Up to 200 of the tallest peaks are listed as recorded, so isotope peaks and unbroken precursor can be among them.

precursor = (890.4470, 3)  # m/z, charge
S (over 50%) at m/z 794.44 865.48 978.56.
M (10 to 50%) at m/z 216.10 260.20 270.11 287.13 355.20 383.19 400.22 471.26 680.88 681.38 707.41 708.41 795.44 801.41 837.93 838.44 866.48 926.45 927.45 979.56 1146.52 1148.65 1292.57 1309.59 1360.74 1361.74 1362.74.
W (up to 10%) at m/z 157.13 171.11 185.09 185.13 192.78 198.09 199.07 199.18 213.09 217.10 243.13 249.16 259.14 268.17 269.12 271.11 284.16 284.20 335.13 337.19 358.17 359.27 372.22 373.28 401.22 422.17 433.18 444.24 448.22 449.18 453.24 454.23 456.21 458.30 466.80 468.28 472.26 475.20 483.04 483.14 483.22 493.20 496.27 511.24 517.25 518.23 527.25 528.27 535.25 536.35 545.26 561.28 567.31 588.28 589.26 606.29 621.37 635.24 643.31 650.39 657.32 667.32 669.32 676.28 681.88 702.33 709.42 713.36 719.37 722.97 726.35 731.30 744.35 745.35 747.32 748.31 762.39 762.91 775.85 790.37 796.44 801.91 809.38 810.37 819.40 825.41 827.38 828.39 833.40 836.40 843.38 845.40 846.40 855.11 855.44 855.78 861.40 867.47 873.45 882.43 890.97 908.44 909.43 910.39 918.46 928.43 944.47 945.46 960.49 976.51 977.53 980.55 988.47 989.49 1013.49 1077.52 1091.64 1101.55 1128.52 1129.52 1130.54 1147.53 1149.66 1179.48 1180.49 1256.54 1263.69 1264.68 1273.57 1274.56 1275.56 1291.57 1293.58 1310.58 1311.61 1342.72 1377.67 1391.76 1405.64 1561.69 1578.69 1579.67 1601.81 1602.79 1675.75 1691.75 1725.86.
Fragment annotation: 260.20 is y2, 373.28 is y3, 536.35 is y4, 650.39 is y5, 707.41 is y6, 794.44 is y7, 865.48 is y8, 978.56 is y9, 1091.64 is y10, 1263.69 is y12, 1360.74 is y13, 680.88 is y13++, 1725.86 is y16, 216.10 is b2, 287.13 is b3, 400.22 is b4, 471.26 is b5, 528.27 is b6, 643.31 is b7, 744.35 is b8, 845.40 is b9, 944.47 is b10, 1146.52 is b12, 1309.59 is b13, 1578.69 is b16, 198.09 is b2-H2O, 199.07 is b2-NH3, 269.12 is b3-H2O, 270.11 is b3-NH3, 383.19 is b4-NH3, 453.24 is b5-H2O, 454.23 is b5-NH3, 511.24 is b6-NH3, 827.38 is b9-H2O, 926.45 is b10-H2O, 1013.49 is b11-H2O, 1128.52 is b12-H2O, 1291.57 is b13-H2O, 1292.57 is b13-NH3, 259.14 is a3, 372.22 is a4, 157.13 is internal-AI-CO, 171.11 is internal-GL, 185.09 is internal-PD-CO, 185.13 is internal-AI, 213.09 is internal-PD, 284.20 is internal-GLL, 335.13 is internal-GNY, 422.17 is internal-SGNY, 448.22 is internal-GNYI, 496.27 is internal-PDGLL, 567.31 is internal-PDGLLA, 217.10 is b2 13C, 271.11 is b3-NH3 13C, 472.26 is b5 13C, 681.38 is y13++ 13C, 681.88 is y13++ 13C2, 708.41 is y6 13C, 745.35 is b8 13C, 795.44 is y7 13C, 796.44 is y7 13C2, 828.39 is b9-H2O 13C, 866.48 is y8 13C, 867.47 is y8 13C2, 927.45 is b10-H2O 13C, 945.46 is b10 13C, 979.56 is y9 13C, 1129.52 is b12-H2O 13C, 1147.53 is b12 13C, 1293.58 is b13-NH3 13C, 1310.58 is b13 13C, 1361.74 is y13 13C, 1362.74 is y13 13C2
Putative peptide: NTAIAGDTTVSDYPDGLLASGNYIIK (99%)
Formula: C117H185N29O42 | Monoisotopic mass: 2668.3232 Da | Mass error: -1.5 ppm | Order taken from the database: N1-T2, S11-D12, D15-G16, I25-K26

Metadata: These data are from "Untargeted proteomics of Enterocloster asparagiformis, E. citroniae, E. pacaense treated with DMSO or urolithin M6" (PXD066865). Recorded for this sample: material: cell lysate; treatment: vehicle (DMSO); time: 4 h. Protease for the digest: trypsin. The spectra were recorded on Orbitrap Fusion.